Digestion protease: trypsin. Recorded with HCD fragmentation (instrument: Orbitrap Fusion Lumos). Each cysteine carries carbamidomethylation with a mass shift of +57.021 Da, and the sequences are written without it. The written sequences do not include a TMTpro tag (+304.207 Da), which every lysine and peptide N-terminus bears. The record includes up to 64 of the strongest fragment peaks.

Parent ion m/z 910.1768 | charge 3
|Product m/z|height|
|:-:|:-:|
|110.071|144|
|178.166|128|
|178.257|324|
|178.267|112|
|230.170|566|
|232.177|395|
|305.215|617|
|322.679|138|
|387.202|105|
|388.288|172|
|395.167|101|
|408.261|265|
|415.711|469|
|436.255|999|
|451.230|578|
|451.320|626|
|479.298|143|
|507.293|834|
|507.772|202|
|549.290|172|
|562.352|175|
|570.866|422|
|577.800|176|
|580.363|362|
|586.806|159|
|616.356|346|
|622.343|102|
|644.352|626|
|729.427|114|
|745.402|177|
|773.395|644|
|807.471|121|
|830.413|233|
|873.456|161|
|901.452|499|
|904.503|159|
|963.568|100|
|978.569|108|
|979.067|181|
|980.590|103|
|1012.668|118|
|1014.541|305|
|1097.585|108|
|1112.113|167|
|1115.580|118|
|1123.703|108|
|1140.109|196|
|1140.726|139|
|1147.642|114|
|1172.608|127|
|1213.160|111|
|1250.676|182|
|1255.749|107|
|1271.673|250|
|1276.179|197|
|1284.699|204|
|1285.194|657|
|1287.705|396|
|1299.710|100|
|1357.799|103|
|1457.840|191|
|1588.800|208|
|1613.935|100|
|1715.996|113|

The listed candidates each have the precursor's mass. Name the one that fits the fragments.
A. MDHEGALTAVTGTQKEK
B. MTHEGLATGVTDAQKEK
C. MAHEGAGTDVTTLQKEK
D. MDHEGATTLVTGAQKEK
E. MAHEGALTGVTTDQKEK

Which one? E, MAHEGALTGVTTDQKEK.

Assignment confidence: 0.99
Identified fragments: 110.071: Imm-H, 305.215: tag ion, 322.679: b3++, 387.202: b4++, 395.167: internal AHEG, 408.261: a1, 415.711: b5++, 436.255: b1, 451.230: b6++, 451.320: y1, 479.298: a2, 507.293: b2, 507.772: b7++, 549.290: b8-H2O++, 562.352: y2-H2O, 570.866: y4++, 577.800: b9-H2O++, 580.363: y2, 586.806: b9++, 616.356: a3, 644.352: b3, 729.427: y7++, 745.402: a4, 773.395: b4, 807.471: y9++, 830.413: b5, 873.456: a6, 901.452: b6, 904.503: precursor-NH3+++, 978.569: y13++, 979.067: y13++ 13C, 1012.668: y3, 1014.541: b7, 1115.580: b8, 1123.703: y4-NH3, 1140.726: y4, 1172.608: b9, 1255.749: y5, 1271.673: b10, 1457.840: y7, 1588.800: b13, 1613.935: y9